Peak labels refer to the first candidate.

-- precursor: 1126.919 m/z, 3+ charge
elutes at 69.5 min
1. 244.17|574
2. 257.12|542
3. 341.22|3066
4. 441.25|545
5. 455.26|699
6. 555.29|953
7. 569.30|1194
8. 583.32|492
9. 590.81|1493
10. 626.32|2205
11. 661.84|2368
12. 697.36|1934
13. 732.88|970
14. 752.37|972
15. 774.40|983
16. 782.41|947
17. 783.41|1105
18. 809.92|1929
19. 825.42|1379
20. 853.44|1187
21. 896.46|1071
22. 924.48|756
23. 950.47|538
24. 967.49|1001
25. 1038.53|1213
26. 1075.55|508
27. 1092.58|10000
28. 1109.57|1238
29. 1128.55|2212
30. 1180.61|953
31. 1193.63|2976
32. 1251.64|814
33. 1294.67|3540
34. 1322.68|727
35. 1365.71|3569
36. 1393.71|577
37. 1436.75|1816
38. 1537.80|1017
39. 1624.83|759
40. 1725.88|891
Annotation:
b3 341.22
b12++ 626.32
b11++ 590.81
b7 825.42
b8 896.46
b11 1180.61
b12 1251.64
y2 244.17
Candidates:
1) QVILSHM[Oxidation]AVANALTRFLTIFPNNMM[Oxidation]AFAPK	30%
2) QVILSHM[Oxidation]AVANALTRFLTIFPNNM[Oxidation]MAFAPK	25%
Observed mass: 3377.735 Da

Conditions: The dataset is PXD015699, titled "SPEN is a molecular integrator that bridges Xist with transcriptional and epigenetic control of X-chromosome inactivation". In terms of species, the sample is from Mus musculus. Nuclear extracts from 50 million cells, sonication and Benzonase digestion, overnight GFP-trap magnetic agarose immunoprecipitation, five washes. Sample conditions: material: nuclear extract; extract: GFP-trap immunoprecipitate. Digestion was done with trypsin. Spectra from Q Exactive HF-X, fragmentation method HCD.